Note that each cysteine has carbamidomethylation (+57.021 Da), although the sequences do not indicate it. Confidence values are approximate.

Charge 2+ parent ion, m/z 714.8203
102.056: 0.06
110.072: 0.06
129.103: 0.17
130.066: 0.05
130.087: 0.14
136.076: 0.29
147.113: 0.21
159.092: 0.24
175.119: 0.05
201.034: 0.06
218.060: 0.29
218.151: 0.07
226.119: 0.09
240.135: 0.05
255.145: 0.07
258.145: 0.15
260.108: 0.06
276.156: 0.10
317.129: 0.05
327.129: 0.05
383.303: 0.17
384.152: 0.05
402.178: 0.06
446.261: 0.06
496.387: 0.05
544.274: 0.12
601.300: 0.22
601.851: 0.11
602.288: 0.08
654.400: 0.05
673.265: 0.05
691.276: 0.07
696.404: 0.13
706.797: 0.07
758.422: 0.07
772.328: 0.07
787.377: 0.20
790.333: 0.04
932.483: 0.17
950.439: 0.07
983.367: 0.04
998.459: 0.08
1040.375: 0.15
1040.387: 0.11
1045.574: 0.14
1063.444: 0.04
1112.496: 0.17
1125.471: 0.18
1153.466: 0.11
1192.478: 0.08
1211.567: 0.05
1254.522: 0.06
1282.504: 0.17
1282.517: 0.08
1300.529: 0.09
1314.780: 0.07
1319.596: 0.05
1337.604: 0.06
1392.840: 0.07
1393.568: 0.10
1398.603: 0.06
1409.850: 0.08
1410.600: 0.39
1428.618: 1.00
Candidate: GCVNSWQEGLEK plus a sodium ion in place of a proton (+21.982 Da), site not determined
Match probability: 0.90
Source protein: Biotin carboxylase (SMACR_09567, A0A8S8ZG96)
Protein positions: 222-233
Peak assignments: 102.056 immonium E; 129.103 y1-H2O; 130.087 y1-NH3; 147.113 y1; 159.092 immonium W; 218.060 b2; 258.145 y2-H2O; 276.156 y2; 317.129 b3; 402.178 internal-SWQ; 446.261 y4; 983.367 b8; 998.459 y8; 1040.387 b9; 1112.496 y9; 1125.471 a10; 1153.466 b10; 1211.567 y10; 1254.522 a11; 1282.517 b11; 1428.618 precursor

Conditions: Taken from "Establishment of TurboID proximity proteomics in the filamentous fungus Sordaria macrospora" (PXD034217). Source species: Sordaria macrospora. Mycelium ground in liquid nitrogen, lysed, SDS-denatured; biotinylated proteins enriched on Strep-Tactin Sepharose, short SDS-PAGE, in-gel trypsin digest, C18 StageTips; nanoLC C18 50 cm, Q Exactive HF, HCD, label-free quantification (MaxQuant). Recorded for this sample: material: mycelium; medium: Sordaria Westergaard's medium with 50 nM biotin and 40 mg/L arginine; time: 4 days growth; treatment: biotin boost 10 µM, 30 min; extract: biotin affinity purification (Strep-Tactin). The peptides come from proteins digested with trypsin. Source instrument: Q Exactive HF. The peak lists were processed by MaxQuant, which moves fragments of known charge to their 1+ m/z.